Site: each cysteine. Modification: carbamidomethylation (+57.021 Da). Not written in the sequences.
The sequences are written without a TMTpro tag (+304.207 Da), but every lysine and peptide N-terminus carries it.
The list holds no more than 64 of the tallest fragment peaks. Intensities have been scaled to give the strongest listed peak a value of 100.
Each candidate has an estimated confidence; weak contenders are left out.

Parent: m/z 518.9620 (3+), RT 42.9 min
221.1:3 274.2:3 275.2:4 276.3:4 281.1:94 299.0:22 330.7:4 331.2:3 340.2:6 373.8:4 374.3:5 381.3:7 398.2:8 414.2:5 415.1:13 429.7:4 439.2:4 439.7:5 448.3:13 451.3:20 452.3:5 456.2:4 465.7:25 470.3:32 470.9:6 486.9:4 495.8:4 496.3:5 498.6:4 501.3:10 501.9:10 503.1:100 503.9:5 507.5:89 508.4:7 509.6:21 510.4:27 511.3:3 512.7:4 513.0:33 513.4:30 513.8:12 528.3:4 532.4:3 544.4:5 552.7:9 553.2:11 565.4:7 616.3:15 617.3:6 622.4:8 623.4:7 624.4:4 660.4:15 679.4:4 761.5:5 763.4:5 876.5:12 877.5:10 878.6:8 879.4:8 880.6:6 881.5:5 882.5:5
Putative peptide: NIQTDNNK (0.99)
Elemental formula: C53[13C]14H113N15[15N]4O22 | Calculated mass: 1553.8659 Da | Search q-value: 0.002 | Measured neutral mass: 1553.864 Da | Order not shown by the fragments: N1-I2
Peak labels: p-H2O(3+) = 513.0; y1 = 451.3; b3 = 660.4; y5(2+) = 448.3; b5 = 876.5; b7(2+) = 553.2; y2 = 565.4; y1 13C = 452.3; b4 = 761.5; y3 = 679.4; b2 = 532.4

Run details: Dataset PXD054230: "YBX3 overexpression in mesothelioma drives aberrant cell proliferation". The specimen is from Homo sapiens. The digesting enzyme was trypsin. Spectra from Orbitrap Fusion Lumos, fragmentation method CID. Fragment m/z values are accurate only to about 0.5.